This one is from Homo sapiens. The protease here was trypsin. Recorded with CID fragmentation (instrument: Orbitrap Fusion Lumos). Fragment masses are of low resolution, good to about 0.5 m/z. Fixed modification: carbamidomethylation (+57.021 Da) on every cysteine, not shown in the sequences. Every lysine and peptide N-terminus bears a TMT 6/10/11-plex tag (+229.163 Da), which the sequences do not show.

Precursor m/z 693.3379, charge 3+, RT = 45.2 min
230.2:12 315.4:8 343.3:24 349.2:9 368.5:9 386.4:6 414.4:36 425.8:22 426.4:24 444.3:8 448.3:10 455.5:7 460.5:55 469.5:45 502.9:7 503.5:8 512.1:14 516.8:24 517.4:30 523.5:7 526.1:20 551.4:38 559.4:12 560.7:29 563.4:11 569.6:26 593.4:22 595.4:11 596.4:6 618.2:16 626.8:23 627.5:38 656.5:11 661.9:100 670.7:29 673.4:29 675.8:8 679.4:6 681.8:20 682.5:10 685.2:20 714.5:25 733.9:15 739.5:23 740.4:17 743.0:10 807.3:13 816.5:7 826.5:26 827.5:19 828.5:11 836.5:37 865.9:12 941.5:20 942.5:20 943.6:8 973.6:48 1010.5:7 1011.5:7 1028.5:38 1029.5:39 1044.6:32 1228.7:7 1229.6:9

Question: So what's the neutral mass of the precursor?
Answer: Take the m/z, subtract 1.00728, multiply what remains by 3, and you get 2076.992 Da.

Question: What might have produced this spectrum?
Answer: PVHGDDSLSDSGSFVSSR (0.99)

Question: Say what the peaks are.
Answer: 349.2 -> y3 +SSR, 448.3 -> y4 +V, 595.4 -> y5 +F, 682.5 -> y6 +S, 739.5 -> y7 +G, 826.5 -> y8 +S, 941.5 -> y9 +D, 1028.5 -> y10 +S, 1228.7 -> y12 +SL, 426.4 -> b2 +PV, 563.4 -> b3 +H, 368.5 -> b5++ +GD, 425.8 -> b6++ +D, 469.5 -> b7++ +S, 526.1 -> b8++ +L, 569.6 -> b9++ +S, 626.8 -> b10++ +D, 670.7 -> b11++ +S, 865.9 -> b15++, 1010.5 -> y10-H2O, 1011.5 -> y10-NH3

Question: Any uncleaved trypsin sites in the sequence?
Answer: Zero missed sites.

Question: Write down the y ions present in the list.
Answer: y3, y4, y5, y6, y7, y8, y9, y10 and y12.

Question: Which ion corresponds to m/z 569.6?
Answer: m/z 569.6 is labelled b9++, which refers to the first 9 residues (PVHGDDSLS), charge 2+.